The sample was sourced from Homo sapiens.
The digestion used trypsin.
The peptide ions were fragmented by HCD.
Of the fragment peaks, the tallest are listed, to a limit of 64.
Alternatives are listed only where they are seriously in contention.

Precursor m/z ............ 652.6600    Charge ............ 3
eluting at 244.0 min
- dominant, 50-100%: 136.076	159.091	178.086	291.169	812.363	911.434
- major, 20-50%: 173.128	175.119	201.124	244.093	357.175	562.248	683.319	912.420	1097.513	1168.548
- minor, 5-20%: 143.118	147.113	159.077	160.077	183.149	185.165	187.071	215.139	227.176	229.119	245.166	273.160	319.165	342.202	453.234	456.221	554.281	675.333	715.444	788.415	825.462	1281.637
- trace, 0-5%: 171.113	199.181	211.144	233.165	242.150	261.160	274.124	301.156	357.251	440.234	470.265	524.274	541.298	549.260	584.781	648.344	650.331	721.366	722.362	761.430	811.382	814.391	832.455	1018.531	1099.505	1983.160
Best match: [Acetyl]-YLQDLLAWVEENQHR
Probability: 0.99
Next best: none
Elemental formula: C88H130N24O27
Theoretical neutral mass: 1954.9537 Da
Source protein: Plectin (PLEC, Q15149)
Protein positions: 661-675
Stretches of unproven order: Y1-L2, Q3-D4, Q13-H14
Marked peaks:
136.076 imm(Y)
159.091 imm(W)
175.119 y1
178.086 a1
199.181 internal LL-CO
201.124 internal DL-CO
227.176 internal LL
229.119 internal DL
242.150 internal LQ
244.093 internal QD
291.169 a2
301.156 b2-H2O
319.165 b2
342.202 internal DLL
357.175 internal LQD
440.234 y3
456.221 y7^2
549.260 y8^2
554.281 y4
562.248 b4
584.781 y9^2
675.333 b5
683.319 y5
788.415 b6
812.363 y6
911.434 y7
1097.513 y8
1168.548 y9
1281.637 y10